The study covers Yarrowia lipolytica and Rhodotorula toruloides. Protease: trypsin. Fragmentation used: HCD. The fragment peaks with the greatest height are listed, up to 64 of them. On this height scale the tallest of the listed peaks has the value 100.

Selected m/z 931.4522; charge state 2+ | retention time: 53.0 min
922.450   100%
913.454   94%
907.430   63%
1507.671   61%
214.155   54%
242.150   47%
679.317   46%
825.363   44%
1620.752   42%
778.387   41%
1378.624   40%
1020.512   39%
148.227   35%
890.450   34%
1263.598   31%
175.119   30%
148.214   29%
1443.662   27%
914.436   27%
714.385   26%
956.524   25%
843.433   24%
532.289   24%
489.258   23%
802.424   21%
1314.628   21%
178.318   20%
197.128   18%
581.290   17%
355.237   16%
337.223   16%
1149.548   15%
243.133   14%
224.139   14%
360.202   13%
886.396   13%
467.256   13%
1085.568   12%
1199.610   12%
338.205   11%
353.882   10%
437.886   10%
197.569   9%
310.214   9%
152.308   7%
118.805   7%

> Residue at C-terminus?
R, arginine.

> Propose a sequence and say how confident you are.
QIIEDNELEVM(ox)ATNAR
Estimated probability: 99%

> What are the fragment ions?
y1	175.119
a2	214.155
b2-H2O	224.139
b2	242.150
internal IE	243.133
b3-H2O	337.223
b3-NH3	338.205
b3	355.237
y3	360.202
y5	532.289
b5-H2O	581.290
y6	679.317
y7-CH4SO	714.385
y7	778.387
b7-NH3	825.363
y8-CH4SO	843.433
y8	907.430
precursor-H2O++	922.450
y9	1020.512
y10	1149.548
y11	1263.598
y12-CH4SO	1314.628
y12	1378.624
y13-CH4SO	1443.662
y13	1507.671
y14	1620.752